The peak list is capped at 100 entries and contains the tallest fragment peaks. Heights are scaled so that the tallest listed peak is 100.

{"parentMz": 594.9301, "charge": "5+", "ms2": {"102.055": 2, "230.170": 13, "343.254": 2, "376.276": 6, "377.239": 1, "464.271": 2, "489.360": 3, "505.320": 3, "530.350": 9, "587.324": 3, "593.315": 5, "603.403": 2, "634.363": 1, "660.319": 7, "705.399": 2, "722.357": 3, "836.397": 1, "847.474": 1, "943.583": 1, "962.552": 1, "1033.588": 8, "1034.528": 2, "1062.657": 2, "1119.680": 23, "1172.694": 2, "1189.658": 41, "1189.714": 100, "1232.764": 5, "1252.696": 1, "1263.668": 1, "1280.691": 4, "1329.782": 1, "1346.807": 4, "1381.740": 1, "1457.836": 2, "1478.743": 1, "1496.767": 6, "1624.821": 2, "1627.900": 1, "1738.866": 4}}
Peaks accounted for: 376.276 (y1 +K[TMT6plex]) | 505.320 (y2 +E) | 634.363 (y3 +E) | 705.399 (y4 +A) | 1062.657 (y5 +K[TMT6plex]) | 1119.680 (y6 +G) | 1232.764 (y7 +L) | 1346.807 (y8 +N) | 1189.658 (y15^2) | 377.239 (b1 +[TMT6plex]-F) | 464.271 (b2 +S) | 593.315 (b3 +E) | 722.357 (b4 +E) | 836.397 (b5 +N) | 1280.691 (b7 +SK[TMT6plex]) | 1381.740 (b8 +T) | 1496.767 (b9 +D) | 1624.821 (b10 +Q) | 1738.866 (b11 +N) | 1329.782 (y8-NH3) | 1457.836 (y9-NH3) | 1263.668 (b7-NH3) | 1478.743 (b9-H2O) | 1252.696 (a7) | 102.055 (imm E) | 230.170 (whole tag)
First choice: [TMT6plex]-FSEENSK[TMT6plex]TDQNLGK[TMT6plex]AEEK[TMT6plex]
Match confidence: 99%
Chemical formula: C117[13C]16H216N28[15N]4O43 | Theoretical neutral mass: 2969.6117 Da | Explained intensity: 49% | Bond coverage: 16 of 17 | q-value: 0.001 | Protein match: Serine protease inhibitor Kazal-type 5 (SPINK5, Q9NQ38) | Residues: 269-286 | Measured neutral mass: 2969.614 Da | Stretches of unproven order: S6-K7

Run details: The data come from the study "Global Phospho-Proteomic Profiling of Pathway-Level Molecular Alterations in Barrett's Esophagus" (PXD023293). This one is from Homo sapiens. Conditions of this sample: material: esophageal biopsy; multiplexed: Barrett's esophagus, paired adjacent normal and non-Barrett's control biopsies. The protein sample was treated with trypsin for digestion. The instrument was Q Exactive HF-X. The peak lists were processed by MaxQuant, which moves fragments of known charge to their 1+ m/z.